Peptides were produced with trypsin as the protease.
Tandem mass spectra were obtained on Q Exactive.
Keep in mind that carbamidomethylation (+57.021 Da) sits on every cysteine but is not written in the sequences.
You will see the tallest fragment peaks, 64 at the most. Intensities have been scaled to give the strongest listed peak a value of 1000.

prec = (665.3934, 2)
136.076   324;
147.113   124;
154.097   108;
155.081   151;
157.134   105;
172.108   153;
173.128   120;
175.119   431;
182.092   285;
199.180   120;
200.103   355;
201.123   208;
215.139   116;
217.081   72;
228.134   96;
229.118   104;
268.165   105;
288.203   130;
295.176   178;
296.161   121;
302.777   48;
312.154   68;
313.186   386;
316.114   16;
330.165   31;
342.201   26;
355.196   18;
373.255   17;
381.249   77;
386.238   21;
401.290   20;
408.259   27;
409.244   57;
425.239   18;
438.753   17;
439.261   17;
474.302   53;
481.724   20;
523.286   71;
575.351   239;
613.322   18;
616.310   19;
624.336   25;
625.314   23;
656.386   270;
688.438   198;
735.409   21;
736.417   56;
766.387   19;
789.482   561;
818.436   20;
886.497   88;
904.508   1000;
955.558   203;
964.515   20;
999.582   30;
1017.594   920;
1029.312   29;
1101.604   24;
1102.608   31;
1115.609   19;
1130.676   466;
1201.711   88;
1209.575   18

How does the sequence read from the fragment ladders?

Converting the precursor at m/z 665.3934 (2+) to neutral mass gives 1328.772 Da.

Series: y; read from: C-terminus; start: water plus a proton (19.018):
y1 175.119: +156.101 = R
y3 373.255: +198.136 = possibly V + V
y4 474.302: +101.047 = T
y5 575.351: +101.049 = T
y6 688.438: +113.087 = L/I
y7 789.482: +101.044 = T
y8 904.508: +115.026 = D
y9 1017.594: +113.086 = L/I
y10 1130.676: +113.082 = L/I
y11 1201.711: +71.035 = A
MH+ - last y ion: 128.07 = Q

We read the b series from the N-terminus, starting from a proton (1.007):
b2 200.103: +199.096 = maybe A + Q; order not shown
b3 313.186: +113.083 = L/I

Result: QALLDTLTT[198.136]R, incomplete where a mass is shown. Leu and Ile weigh the same, so both are written L.

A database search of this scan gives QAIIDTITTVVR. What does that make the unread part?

VV weighs 198.137, for the gap of 198.136.
The peptide's calculated mass is 1328.766 Da.

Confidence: confident, 99%
Fragment ions:
a_2	172.108
int TV-CO	173.128
y_1	175.119
b_2-H2O	182.092
b_2	200.103
int TV	201.123
int TI	215.139
int DT	217.081
int ID	229.118
b_3-H2O	295.176
b_3-NH3	296.161
int IDT-H2O	312.154
b_3	313.186
int IDT	330.165
int IID	342.201
y_3	373.255
y_7-H2O 2+	386.238
b_4-H2O	408.259
b_4-NH3	409.244
y_4	474.302
b_5-H2O	523.286
y_5	575.351
b_6-H2O	624.336
b_6-NH3	625.314
prec-H2O 2+	656.386
y_6	688.438
y_7	789.482
y_8-H2O	886.497
y_8	904.508
y_9-H2O	999.582
y_9	1017.594
y_10	1130.676
y_11	1201.711